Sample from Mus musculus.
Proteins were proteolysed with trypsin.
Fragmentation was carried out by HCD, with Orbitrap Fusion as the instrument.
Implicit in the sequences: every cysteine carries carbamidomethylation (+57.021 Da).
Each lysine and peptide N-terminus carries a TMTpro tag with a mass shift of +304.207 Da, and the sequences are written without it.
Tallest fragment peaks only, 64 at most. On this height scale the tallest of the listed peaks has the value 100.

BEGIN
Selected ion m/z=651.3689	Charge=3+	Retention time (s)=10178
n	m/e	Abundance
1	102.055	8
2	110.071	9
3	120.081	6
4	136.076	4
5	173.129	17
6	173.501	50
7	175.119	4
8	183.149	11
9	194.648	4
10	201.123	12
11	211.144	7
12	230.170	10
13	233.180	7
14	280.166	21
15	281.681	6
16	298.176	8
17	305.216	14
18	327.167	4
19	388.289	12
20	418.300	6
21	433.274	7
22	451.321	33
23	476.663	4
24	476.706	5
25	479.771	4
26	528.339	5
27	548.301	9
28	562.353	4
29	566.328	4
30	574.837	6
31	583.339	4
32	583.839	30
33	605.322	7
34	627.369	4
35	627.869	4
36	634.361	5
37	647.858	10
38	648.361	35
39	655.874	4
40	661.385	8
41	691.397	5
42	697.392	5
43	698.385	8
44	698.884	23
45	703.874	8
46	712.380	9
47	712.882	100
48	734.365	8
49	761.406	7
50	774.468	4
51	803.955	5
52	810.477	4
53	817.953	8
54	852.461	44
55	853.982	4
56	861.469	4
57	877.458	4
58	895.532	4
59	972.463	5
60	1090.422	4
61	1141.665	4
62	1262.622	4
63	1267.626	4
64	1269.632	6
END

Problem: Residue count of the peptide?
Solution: Number of residues: 12.

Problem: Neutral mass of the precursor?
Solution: From (m/z − 1.00728) × 3 we get 1951.085 Da.

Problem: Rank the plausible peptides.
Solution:
  QDGEKEEPLSIV	0.99

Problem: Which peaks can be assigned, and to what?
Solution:
* 528.339 = y5
* 433.274 = b1
* 548.301 = b2
* 605.322 = b3
* 734.365 = b4
* 583.839 = b5++
* 648.361 = b6++
* 712.882 = b7++
* 761.406 = b8++
* 817.953 = b9++
* 861.469 = b10++
* 574.837 = b5-H2O++
* 703.874 = b7-H2O++
* 852.461 = b10-H2O++
* 173.129 = internal-LS-CO
* 183.149 = internal-PL-CO
* 201.123 = internal-LS
* 211.144 = internal-PL
* 280.166 = internal-PLS-H2O
* 298.176 = internal-PLS
* 562.353 = internal-EK
* 691.397 = internal-EKE
* 102.055 = E immonium
* 305.216 = whole tag

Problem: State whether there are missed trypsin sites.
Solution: Cleavage did not occur after K5; the total is 1.

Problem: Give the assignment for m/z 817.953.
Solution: The peak at m/z 817.953 belongs to b9++, i.e. the first 9 residues (QDGEKEEPL), charge 2+.

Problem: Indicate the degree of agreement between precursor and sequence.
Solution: theoretical_mz=651.3659; error=+4.6 ppm.